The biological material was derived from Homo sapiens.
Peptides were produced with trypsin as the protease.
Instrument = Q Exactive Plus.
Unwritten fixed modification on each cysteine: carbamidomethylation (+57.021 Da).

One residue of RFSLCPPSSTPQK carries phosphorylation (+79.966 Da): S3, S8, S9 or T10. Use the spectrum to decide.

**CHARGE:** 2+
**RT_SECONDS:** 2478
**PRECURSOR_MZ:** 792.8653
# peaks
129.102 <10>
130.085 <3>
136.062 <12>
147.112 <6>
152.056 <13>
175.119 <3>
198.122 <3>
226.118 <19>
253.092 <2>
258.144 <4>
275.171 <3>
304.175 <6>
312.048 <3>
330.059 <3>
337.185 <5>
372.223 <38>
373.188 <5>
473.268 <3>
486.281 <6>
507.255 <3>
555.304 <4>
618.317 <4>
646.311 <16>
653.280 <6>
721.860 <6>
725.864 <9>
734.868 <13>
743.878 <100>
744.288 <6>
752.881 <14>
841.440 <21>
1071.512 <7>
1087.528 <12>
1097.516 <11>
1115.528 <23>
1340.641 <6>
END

Compatible with b5 at 744.288 and y8 at 841.440: S3. Not compatible: S8. It is S3, and not S9, that fits b5 at 744.288 and y8 at 841.440. The ion evidence from y4 at 473.268, b5 at 744.288 and y8 at 841.440 matches a modified S3 and not a modification on T10. The site turns out to be S3: RFS[Phospho]LCPPSSTPQK.

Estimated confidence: confident, 99%
Peak labels: 129.102 [y1-H2O] | 130.085 [y1-NH3] | 147.112 [y1] | 198.122 [int(PQ-CO)] | 226.118 [int(PQ)] | 258.144 [y2-NH3] | 275.171 [y2] | 304.175 [b2] | 372.223 [y3] | 473.268 [y4] | 486.281 [b4-H3PO4] | 646.311 [b5-H3PO4] | 743.878 [precursor-H3PO4^2+] | 744.288 [b5] | 841.440 [y8] | 1097.516 [y10-NH3] | 1115.528 [b10-H3PO4] | 1340.641 [b12-H3PO4]